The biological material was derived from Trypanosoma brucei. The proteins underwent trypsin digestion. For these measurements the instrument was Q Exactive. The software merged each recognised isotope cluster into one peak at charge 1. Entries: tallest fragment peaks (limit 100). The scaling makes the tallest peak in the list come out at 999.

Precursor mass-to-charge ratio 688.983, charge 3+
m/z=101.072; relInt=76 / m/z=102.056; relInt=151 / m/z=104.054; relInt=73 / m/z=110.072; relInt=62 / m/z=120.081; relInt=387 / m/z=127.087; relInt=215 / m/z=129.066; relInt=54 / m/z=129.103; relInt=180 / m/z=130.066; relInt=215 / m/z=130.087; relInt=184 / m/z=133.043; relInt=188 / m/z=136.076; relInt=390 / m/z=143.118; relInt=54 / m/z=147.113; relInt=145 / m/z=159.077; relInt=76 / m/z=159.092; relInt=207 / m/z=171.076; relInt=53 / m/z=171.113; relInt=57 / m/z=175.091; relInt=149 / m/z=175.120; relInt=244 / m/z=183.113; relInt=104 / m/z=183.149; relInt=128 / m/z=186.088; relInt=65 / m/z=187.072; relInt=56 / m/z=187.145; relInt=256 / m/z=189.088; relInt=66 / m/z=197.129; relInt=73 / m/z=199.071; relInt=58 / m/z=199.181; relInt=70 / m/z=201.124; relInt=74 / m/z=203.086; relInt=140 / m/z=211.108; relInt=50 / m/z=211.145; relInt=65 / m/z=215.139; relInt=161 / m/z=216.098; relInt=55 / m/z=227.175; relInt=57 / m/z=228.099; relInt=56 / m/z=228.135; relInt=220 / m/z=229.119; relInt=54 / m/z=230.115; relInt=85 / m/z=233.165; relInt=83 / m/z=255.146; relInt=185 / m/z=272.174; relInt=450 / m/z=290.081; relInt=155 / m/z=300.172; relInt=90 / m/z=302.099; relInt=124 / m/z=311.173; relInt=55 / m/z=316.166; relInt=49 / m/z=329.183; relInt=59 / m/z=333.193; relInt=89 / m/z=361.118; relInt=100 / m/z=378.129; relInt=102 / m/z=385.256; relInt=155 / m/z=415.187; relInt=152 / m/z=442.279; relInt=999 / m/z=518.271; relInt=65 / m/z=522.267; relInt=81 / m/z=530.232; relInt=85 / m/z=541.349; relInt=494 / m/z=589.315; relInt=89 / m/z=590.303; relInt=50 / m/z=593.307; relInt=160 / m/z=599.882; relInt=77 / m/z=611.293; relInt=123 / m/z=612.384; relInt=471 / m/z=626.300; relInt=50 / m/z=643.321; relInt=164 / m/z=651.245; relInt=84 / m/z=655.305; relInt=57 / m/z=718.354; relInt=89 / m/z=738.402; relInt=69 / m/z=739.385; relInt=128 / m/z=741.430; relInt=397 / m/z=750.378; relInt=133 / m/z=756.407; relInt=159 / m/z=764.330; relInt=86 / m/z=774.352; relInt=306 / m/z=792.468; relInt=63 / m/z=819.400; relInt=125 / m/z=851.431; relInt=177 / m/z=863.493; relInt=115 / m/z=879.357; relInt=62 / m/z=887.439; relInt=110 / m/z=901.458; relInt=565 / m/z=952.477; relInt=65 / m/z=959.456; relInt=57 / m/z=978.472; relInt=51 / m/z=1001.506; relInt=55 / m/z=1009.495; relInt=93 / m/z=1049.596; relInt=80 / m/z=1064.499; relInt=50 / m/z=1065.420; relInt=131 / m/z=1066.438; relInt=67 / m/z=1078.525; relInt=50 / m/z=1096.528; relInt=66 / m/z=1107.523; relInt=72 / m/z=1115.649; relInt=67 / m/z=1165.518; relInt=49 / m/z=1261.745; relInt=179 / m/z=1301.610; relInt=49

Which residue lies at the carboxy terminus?
Arginine, R.

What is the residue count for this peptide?
It contains 19 residues.

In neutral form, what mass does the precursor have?
2063.927 Da, the result of (m/z minus 1.00728) times 3.

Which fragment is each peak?
175.120 -> y1+ +R, 272.174 -> y2+ +P, 385.256 -> y3+ +L, 442.279 -> y4+ +G, 541.349 -> y5+ +V, 612.384 -> y6+ +A, 741.430 -> y7+ +E, 901.458 -> y8+ +C(+57.02), 1301.610 -> y12+, 203.086 -> b2+ +AM, 651.245 -> b6+, 764.330 -> b7+ +L, 879.357 -> b8+ +D, 1065.420 -> b10+ +AD, 255.146 -> y2-NH3+, 175.091 -> a2+, 228.135 -> internal-AVG, 302.099 -> internal-DDA, 361.118 -> internal-C(+57.02)EA, 378.129 -> internal-FDD, 415.187 -> internal-DDAL, 102.056 -> E immonium, 104.054 -> M immonium, 120.081 -> F immonium, 133.043 -> C(cam) immonium

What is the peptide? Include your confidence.
AMFDDALDADVC(+57.02)EAVGLPR
ID confidence: 99%

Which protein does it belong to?
Flagellar attachment zone protein 1 conserved domain-containing protein (1F7.250, Q586D0), residues 1729 to 1747.

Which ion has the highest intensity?
m/z 442.279 is assigned as y4+, that is, the last 4 residues (GLPR), charge 1+.

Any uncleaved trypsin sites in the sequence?
No missed sites.

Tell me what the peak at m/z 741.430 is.
The annotation at m/z 741.430 is y7+, which stands for the last 7 residues (EAVGLPR), charge 1+.